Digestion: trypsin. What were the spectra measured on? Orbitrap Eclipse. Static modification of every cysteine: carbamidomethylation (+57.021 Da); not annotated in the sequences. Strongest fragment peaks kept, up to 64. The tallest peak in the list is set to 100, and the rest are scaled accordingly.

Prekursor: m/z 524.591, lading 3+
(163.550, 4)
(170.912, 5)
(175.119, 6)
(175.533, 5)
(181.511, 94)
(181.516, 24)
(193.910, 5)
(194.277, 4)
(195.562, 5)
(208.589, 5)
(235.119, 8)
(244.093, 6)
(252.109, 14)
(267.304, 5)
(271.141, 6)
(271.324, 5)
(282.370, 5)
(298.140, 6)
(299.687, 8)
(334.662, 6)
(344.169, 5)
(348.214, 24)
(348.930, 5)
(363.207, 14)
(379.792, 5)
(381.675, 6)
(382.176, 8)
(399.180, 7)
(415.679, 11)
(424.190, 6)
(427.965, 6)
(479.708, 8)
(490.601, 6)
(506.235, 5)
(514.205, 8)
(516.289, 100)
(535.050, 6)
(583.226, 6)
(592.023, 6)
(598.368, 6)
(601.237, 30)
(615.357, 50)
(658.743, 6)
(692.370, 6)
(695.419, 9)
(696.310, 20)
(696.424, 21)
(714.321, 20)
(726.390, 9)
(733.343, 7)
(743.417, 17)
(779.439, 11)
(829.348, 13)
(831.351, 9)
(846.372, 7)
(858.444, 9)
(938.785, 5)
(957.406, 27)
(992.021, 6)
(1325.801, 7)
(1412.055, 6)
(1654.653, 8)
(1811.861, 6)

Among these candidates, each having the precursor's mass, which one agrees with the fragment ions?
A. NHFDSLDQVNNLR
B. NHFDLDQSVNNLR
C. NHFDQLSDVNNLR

Which one? A, NHFDSLDQVNNLR. Per candidate, the matched b and y ions number 12 for A, 7 for B and 7 for C.

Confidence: 99%
Marked peaks:
- y(4), 516.289
- y(5), 615.357
- b(5), 601.237
- b(8), 957.406
- b(6)-H2O, 696.310
- b(6), 714.321
- y(6), 743.417
- b(2), 252.109
- b(7), 829.348
- y(7), 858.444
- y(6)-NH3, 726.390
- b(4), 514.205
- b(3), 399.180
- int. DQ, 244.093
- b(5)-H2O, 583.226
- y(1), 175.119